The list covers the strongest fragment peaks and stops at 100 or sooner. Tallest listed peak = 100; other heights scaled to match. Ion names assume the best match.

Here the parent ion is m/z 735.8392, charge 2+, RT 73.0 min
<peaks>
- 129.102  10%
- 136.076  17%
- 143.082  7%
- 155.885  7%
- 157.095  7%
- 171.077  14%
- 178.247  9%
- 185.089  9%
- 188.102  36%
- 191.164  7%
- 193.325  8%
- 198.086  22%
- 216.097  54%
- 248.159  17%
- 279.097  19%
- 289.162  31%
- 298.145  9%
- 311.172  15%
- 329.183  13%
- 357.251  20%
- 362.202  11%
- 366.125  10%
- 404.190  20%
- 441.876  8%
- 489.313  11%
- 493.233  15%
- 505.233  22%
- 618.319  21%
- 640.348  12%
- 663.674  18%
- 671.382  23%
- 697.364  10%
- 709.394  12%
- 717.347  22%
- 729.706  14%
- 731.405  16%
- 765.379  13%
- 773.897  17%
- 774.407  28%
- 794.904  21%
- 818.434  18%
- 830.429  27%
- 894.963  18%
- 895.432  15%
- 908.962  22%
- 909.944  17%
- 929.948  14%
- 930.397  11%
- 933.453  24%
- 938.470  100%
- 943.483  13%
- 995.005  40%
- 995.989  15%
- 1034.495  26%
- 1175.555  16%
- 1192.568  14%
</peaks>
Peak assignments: 289.162 y3, 404.190 y4, 505.233 y5, 618.319 y6, 731.405 y7, 818.434 y8, 933.453 y9, 1034.495 y10, 1192.568 y12, 279.097 b2, 366.125 b3, 1175.555 y12-NH3, 136.076 imm(Y)
Peptide: YDSATDSLLTN(+0.98)GGR
Certainty: almost certain
Alternative assignments: none close
Modifications: deamidation on N11 | Calculated mass: 1469.6634 Da | Precursor mass error: +0.3 ppm | Share of listed intensity explained: 24% | Observed mass: 1469.664 Da | Order taken from the database: Y1-D2, G12-R14

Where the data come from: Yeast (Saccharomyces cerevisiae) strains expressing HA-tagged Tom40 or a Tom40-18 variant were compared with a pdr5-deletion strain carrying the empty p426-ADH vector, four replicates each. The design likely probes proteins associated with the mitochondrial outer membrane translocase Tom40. The proteins were cleaved with trypsin. Ions fragmented via HCD.